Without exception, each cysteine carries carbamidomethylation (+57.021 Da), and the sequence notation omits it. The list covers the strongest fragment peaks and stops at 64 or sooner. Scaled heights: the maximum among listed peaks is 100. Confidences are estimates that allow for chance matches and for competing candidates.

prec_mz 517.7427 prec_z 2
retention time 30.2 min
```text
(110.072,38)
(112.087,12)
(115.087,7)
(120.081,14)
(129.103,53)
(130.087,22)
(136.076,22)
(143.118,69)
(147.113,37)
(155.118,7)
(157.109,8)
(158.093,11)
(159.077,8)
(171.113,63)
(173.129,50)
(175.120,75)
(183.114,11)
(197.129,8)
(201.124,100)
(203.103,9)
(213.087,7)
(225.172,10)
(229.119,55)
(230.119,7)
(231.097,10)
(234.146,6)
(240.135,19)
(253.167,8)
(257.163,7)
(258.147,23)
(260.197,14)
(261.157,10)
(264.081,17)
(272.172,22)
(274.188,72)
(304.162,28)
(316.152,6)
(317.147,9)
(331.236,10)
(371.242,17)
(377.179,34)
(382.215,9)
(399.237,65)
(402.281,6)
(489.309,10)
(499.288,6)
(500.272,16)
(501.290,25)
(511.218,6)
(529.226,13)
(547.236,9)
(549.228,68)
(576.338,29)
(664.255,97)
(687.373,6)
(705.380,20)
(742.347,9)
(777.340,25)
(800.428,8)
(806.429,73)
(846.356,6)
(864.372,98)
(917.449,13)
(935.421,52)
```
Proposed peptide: VASLDGDSDR
Assignment confidence: 99%
Mods: none; Formula: C40H67N13O19; Cleavages seen: 6 of 9; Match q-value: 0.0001; Protein match: Phosphoacetylglucosamine mutase (pgm, A0A1C9CW41); Position in protein: 277-286; Protein's organism: Bombyx mori; Measured neutral mass: 1033.471 Da; Order taken from the database: V1-A2, G6-D7, S8-D9
Annotation:
112.087 → immonium R-NH3
143.118 → a2
157.109 → y1-H2O
158.093 → y1-NH3
171.113 → b2
175.120 → y1
240.135 → b3-H2O
258.147 → b3
316.152 → SLD internal
377.179 → y3
549.228 → y5
664.255 → y6
777.340 → y7
846.356 → y8-H2O
864.372 → y8
Probable co-eluting peptide: VETESSAAIK, charge 2, m/z 517.77; its peaks: y1 147.113, b2 229.119, y2 260.197, y3 331.236, y6 576.338, y7 705.380, y8 806.429

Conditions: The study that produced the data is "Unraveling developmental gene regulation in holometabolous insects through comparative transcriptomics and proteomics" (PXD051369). The sample was obtained from Bombyx mori. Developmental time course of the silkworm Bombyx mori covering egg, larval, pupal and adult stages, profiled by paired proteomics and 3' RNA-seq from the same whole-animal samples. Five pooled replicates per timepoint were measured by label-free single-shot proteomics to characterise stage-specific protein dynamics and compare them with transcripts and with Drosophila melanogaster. Conditions of this sample: material: whole animal; time: pupa, day 3 post-pupation; stage: pupa. Digestion: trypsin. MS instrument: Orbitrap Exploris 480 | fragmentation: HCD.